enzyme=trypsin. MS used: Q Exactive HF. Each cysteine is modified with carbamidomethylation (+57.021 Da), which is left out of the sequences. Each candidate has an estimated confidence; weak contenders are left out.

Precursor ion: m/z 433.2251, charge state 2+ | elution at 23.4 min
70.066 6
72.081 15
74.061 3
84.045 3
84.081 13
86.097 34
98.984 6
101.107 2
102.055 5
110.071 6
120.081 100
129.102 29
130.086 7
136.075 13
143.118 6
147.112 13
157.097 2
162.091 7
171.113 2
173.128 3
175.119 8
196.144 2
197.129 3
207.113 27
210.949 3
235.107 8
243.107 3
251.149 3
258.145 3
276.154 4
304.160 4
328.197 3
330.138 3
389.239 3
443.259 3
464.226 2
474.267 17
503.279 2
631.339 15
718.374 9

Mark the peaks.
Imm-E-18: 84.045
Imm-K-17: 84.081
Imm-L/I: 86.097
Imm-K: 101.107
Imm-E: 102.055
Imm-F: 120.081
y1-18: 129.102
y1-17: 130.086
y1: 147.112
a2: 207.113
b2: 235.107
internal GAN: 243.107
y2-18: 258.145
y2: 276.154
internal SGAN: 330.138
y3: 389.239
y4: 503.279
y6: 631.339
y7: 718.374

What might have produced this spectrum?
  FSGANIEK, very high

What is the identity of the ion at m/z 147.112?
Peak at m/z 147.112, assigned y1: the last residue (K), charge 1+.